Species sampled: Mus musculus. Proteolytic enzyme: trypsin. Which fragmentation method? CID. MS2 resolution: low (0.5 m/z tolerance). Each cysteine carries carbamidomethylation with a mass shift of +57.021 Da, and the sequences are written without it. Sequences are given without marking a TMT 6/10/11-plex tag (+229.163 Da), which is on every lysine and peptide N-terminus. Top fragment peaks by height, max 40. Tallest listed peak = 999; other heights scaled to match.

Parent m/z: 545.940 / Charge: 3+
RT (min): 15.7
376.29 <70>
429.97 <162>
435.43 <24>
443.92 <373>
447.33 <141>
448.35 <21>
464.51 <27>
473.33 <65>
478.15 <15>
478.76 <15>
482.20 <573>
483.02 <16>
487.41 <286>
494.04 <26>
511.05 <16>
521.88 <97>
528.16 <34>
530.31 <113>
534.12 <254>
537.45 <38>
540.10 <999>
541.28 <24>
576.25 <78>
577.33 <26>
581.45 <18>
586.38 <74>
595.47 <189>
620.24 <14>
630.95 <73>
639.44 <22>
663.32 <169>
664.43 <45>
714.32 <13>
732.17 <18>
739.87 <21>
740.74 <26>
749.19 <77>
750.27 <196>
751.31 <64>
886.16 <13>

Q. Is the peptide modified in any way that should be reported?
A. No, nothing to report.

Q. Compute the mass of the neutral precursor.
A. 1634.798 Da, which is the difference m/z − 1.00728 multiplied by 3.

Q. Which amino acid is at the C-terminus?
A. That is lysine (K).

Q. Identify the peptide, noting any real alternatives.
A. ETCEHSSEAK - very strong

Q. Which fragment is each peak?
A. [(376.29, "y1"), (447.33, "y2"), (576.25, "y3"), (663.32, "y4"), (750.27, "y5"), (639.44, "y9^2+"), (749.19, "b4"), (443.92, "b5^2+"), (487.41, "b6^2+"), (595.47, "b8^2+"), (521.88, "b7-18^2+"), (540.10, "precursor-18^3+"), (448.35, "y2 isotope"), (577.33, "y3 isotope"), (664.43, "y4 isotope"), (751.31, "y5 isotope")]

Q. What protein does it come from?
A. Single-stranded DNA-binding protein 2 (Ssbp2, Q9CYZ8), residues 80 to 89.

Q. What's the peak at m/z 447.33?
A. mz=447.33; ion=y2; description=the last 2 residues (AK), charge 1+

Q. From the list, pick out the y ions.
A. y1, y2, y3, y4, y5 and y9.